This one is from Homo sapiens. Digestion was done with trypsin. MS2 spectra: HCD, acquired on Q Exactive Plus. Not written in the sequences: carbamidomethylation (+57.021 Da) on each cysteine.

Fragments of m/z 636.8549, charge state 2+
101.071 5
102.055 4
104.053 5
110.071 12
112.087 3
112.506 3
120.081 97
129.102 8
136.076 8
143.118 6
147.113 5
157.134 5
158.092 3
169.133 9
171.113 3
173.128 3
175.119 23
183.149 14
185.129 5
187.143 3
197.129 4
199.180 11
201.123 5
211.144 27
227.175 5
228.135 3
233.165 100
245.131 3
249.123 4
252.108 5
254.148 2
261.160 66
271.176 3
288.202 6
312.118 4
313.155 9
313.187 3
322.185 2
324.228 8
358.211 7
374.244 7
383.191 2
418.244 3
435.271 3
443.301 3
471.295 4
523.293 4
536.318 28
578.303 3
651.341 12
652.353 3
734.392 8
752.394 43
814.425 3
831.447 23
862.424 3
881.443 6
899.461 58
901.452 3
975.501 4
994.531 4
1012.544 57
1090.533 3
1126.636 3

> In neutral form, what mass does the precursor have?
1271.695 Da, found by subtracting 1.00728 from the m/z and multiplying the difference by 2.

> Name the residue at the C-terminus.
R = arginine.

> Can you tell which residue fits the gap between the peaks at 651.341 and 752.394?
Measured gap 101.053 versus residue mass 101.048: a match to threonine (T).

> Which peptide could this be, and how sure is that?
FLLFTDTFLR
Confidence: very strong, 99%

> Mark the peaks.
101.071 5 n/a
102.055 4 n/a
104.053 5 n/a
110.071 12 n/a
112.087 3 imm R-NH3
112.506 3 n/a
120.081 97 imm F
129.102 8 n/a
136.076 8 n/a
143.118 6 n/a
147.113 5 n/a
157.134 5 n/a
158.092 3 y1-NH3
169.133 9 n/a
171.113 3 n/a
173.128 3 n/a
175.119 23 y1
183.149 14 n/a
185.129 5 n/a
187.143 3 n/a
197.129 4 n/a
199.180 11 LL-CO internal
201.123 5 n/a
211.144 27 n/a
227.175 5 LL internal
228.135 3 n/a
233.165 100 a2
245.131 3 n/a
249.123 4 FT internal
252.108 5 n/a
254.148 2 n/a
261.160 66 b2
271.176 3 y2-NH3
288.202 6 y2
312.118 4 n/a
313.155 9 n/a
313.187 3 n/a
322.185 2 n/a
324.228 8 n/a
358.211 7 n/a
374.244 7 b3
383.191 2 n/a
418.244 3 y3-NH3
435.271 3 y3
443.301 3 n/a
471.295 4 n/a
523.293 4 n/a
536.318 28 y4
578.303 3 n/a
651.341 12 y5
652.353 3 n/a
734.392 8 n/a
752.394 43 y6
814.425 3 n/a
831.447 23 n/a
862.424 3 n/a
881.443 6 y7-H2O
899.461 58 y7
901.452 3 n/a
975.501 4 n/a
994.531 4 y8-H2O
1012.544 57 y8
1090.533 3 n/a
1126.636 3 n/a

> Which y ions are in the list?
y1, y2, y3, y4, y5, y6, y7 and y8.

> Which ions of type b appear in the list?
b2 and b3.